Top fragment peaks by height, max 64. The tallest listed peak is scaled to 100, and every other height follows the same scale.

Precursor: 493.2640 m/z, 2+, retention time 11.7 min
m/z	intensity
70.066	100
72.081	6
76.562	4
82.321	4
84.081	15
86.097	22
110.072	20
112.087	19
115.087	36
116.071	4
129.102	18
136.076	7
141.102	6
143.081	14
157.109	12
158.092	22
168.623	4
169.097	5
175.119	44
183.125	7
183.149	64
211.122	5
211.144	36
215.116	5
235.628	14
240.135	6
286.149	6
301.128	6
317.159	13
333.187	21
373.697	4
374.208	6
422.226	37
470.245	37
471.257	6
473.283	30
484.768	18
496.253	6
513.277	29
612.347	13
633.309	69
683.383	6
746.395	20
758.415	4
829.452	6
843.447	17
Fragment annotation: 175.119 = y1 +R; 333.187 = y3 +GT; 470.245 = y4 +H; 235.628 = y4²⁺; 633.309 = y5 +Y; 317.159 = y5²⁺; 746.395 = y6 +L; 373.697 = y6²⁺; 843.447 = y7 +P; 422.226 = y7²⁺; 143.081 = b2 +AA; 240.135 = b3 +P; 157.109 = y1-H2O; 158.092 = y1-NH3; 115.087 = a2; 141.102 = int AP-CO; 169.097 = int AP; 183.149 = int PL-CO; 211.144 = int PL; 301.128 = int YH; 374.208 = int PLY; 70.066 = Imm-P; 86.097 = Imm-L/I; 110.072 = Imm-H; 112.087 = Imm-R-NH3; 136.076 = Imm-Y
Match: AAPLYHGTR
Chance of being right: 99%
Mods: none | Chemical formula: C44H68N14O12 | Mass error: -0.7 ppm | Share of listed intensity explained: 77% | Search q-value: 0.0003

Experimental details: Sample: Hyphomicrobium sp. MC8b. Cell pellets lysed in LDS buffer with bead beating; short SDS-PAGE, single gel band in-gel trypsin digestion; nanoLC C18 90-min gradient on Q Exactive HF, Top20 data-dependent HCD, label-free quantification. Conditions of this sample: strain: MC8b; material: cells; medium: mineral minimal medium; time: exponential phase; genome: PRJEB40967. Enzymatic digestion was performed using trypsin. The mass spectrometer was Q Exactive HF.